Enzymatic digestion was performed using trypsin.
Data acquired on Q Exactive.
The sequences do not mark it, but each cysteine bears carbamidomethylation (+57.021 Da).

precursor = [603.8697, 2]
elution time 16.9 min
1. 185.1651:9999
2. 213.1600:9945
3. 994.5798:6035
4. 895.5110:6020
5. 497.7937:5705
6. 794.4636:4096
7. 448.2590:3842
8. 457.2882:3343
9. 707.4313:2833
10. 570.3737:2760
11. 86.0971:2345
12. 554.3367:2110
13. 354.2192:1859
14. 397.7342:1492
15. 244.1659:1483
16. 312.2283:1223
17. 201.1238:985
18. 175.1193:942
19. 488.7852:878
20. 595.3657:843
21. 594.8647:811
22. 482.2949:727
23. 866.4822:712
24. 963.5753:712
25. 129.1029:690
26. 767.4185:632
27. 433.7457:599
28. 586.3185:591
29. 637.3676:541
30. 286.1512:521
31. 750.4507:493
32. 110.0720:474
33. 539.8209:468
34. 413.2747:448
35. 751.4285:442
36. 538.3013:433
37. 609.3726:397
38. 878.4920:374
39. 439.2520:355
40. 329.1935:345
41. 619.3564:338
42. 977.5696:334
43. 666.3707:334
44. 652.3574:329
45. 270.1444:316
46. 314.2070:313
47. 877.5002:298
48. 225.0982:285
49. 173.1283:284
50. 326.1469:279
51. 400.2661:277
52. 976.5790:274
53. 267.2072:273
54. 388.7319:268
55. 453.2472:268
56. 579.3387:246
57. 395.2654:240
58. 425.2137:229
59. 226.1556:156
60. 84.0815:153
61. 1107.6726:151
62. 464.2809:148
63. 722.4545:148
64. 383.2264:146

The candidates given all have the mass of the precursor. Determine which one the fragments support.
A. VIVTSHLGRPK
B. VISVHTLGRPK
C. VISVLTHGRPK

Best fit: A

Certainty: 99%
Identified fragments: 84.0815 = immonium K-NH3; 86.0971 = immonium L/I; 110.0720 = immonium H; 129.1029 = y1-H2O; 173.1283 = internal-VT-CO; 185.1651 = a2; 201.1238 = internal-VT; 213.1600 = b2; 225.0982 = internal-SH; 226.1556 = y2-H2O; 244.1659 = y2; 312.2283 = b3; 314.2070 = internal-IVT; 326.1469 = internal-TSH; 354.2192 = y6^2+; 388.7319 = y7-H2O^2+; 395.2654 = b4-H2O; 397.7342 = y7^2+; 400.2661 = y3; 413.2747 = b4; 425.2137 = internal-VTSH; 439.2520 = y8-H2O^2+; 448.2590 = y8^2+; 457.2882 = y4; 482.2949 = b9^2+; 488.7852 = y9-H2O^2+; 497.7937 = y9^2+; 554.3367 = y10^2+; 570.3737 = y5; 594.8647 = parent-H2O^2+; 595.3657 = parent-H2O^2+ isotope; 609.3726 = a6; 619.3564 = b6-H2O; 637.3676 = b6; 707.4313 = y6; 722.4545 = a7; 750.4507 = b7; 794.4636 = y7; 877.5002 = y8-H2O; 878.4920 = y8-NH3; 895.5110 = y8; 963.5753 = b9; 994.5798 = y9; 1107.6726 = y10